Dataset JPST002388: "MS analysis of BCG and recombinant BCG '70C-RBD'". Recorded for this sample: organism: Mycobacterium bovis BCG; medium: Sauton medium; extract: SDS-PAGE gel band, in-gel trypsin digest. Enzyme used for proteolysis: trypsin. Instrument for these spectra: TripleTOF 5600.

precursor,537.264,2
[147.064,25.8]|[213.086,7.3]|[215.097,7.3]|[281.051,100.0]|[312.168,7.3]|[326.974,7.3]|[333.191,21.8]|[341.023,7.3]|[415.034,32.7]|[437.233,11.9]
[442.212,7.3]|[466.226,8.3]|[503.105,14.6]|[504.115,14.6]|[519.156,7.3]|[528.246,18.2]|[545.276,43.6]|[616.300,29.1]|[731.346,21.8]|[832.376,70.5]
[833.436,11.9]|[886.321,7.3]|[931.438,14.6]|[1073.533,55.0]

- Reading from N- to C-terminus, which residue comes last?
  Arginine, R.

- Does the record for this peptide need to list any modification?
  No.

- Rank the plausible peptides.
  AAVTDAPDGTR
Conf.: very strong, 99%
Alternative assignments: -

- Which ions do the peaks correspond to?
  832.376 -> y(8)+, 545.276 -> y(5)+, 616.300 -> y(6)+, 333.191 -> y(3)+, 731.346 -> y(7)+, 528.246 -> y(5)-NH3+, 931.438 -> y(9)+, 466.226 -> y(9)++, 213.086 -> internal PD

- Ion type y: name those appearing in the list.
  y3, y5, y6, y7, y8 and y9.

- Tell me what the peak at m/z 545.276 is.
  Peak at m/z 545.276, assigned y(5)+: the last 5 residues (PDGTR), charge 1+.

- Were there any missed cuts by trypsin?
  The peptide contains none.